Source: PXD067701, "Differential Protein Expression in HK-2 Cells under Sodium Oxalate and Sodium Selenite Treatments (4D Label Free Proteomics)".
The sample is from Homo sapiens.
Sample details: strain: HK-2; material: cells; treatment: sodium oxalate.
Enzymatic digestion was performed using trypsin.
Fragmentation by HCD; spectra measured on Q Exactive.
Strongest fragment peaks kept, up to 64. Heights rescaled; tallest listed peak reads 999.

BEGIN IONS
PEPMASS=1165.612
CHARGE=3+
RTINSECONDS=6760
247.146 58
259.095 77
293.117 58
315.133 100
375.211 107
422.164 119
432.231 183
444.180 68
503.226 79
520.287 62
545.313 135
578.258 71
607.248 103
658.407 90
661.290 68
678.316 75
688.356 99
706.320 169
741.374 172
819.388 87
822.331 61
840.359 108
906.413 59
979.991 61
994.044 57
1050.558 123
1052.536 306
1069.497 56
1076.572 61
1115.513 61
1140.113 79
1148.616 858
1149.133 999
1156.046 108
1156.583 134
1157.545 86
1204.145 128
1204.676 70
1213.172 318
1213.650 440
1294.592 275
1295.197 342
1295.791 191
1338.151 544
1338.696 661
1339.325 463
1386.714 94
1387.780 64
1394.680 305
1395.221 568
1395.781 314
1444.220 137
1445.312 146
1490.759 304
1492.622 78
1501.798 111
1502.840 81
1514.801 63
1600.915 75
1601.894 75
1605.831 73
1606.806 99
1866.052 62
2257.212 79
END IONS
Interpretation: GQEEYVLSYEPVNQQEVN(+0.98)YTRPVIILGPMK
Match probability: 0.75
Measured neutral mass: 3493.814 Da
Peak identities: y20^2+ = 1149.133, y23^2+ = 1338.696, y24^2+ = 1395.221, y21^2+ = 1213.650, y22^2+ = 1295.197, b12 = 1394.680, y4 = 432.231, b6 = 706.320, y5 = 545.313, y3 = 375.211, b5 = 607.248, b3 = 315.133, y24-NH3^2+ = 1386.714, y6 = 658.407, b7 = 819.388, y13 = 1502.840, y20-H2O^2+ = 1140.113, a6 = 678.316, y14 = 1601.894, b4 = 444.180, b8 = 906.413, y17^2+ = 994.044, b9 = 1069.497